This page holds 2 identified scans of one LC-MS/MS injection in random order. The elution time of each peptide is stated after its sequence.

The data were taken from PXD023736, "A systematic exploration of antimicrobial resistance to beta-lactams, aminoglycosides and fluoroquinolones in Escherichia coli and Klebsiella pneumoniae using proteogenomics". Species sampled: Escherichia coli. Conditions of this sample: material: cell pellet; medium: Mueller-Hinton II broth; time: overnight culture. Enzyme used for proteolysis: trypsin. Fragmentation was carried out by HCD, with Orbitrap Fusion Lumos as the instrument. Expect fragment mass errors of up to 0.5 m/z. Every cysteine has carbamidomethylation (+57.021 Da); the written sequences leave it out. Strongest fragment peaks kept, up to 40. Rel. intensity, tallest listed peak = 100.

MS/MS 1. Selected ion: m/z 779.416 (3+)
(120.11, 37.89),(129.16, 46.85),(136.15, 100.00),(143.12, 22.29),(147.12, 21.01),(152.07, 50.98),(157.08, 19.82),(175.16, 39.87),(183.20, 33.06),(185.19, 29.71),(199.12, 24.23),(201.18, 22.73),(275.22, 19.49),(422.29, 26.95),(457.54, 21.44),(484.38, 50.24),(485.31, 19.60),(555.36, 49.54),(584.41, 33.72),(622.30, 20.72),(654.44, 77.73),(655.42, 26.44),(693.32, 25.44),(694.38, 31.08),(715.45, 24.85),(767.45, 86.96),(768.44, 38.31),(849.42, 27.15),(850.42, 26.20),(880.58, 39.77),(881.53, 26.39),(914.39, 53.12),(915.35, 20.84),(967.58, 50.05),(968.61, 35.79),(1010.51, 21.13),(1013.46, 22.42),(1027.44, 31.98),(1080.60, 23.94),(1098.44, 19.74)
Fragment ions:
  175.16 y1 +R
  484.38 y4 +PLV
  555.36 y5 +A
  654.44 y6 +V
  767.45 y7 +I
  880.58 y8 +I
  967.58 y9 +S
  1080.60 y10 +L
  129.16 b2 +GA
  422.29 b9++
  914.39 b10 +A
  1027.44 b11 +I
  1098.44 b12 +A
  157.08 y1-H2O
  199.12 b3-NH3
  584.41 b13-H2O++
  485.31 y4 isotope
  768.44 y7 isotope
  881.53 y8 isotope
  915.35 b10 isotope
  968.61 y9 isotope
Peptide matches:
  GASGGHCDTAIASALSIIVAPLVR: secure
Eluted at 81.2 min

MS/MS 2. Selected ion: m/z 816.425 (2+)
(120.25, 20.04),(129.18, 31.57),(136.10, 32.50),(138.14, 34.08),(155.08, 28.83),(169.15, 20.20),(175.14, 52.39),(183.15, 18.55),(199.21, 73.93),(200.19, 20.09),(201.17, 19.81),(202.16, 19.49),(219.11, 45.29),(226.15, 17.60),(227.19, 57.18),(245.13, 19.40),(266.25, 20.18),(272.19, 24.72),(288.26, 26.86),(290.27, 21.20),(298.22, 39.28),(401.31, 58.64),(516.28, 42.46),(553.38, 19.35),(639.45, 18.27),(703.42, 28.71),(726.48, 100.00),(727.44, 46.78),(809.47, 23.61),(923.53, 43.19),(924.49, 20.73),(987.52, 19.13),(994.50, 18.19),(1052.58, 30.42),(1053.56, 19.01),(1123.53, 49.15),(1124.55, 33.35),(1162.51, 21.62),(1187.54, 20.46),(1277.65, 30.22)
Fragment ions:
  175.14 y1 +R
  288.26 y2 +L
  401.31 y3 +I
  726.48 y6 +PID
  987.52 y8 +NM(ox)
  1187.54 y10 +AE
  703.42 y12++ +AM(ox)
  227.19 b2 +LI
  298.22 b3 +A
  199.21 a2
  516.28 y4 or b5
  727.44 y6 isotope
Peptide matches:
  LIAM(ox)AENM(ox)PIDILR: secure
Eluted at 46.8 min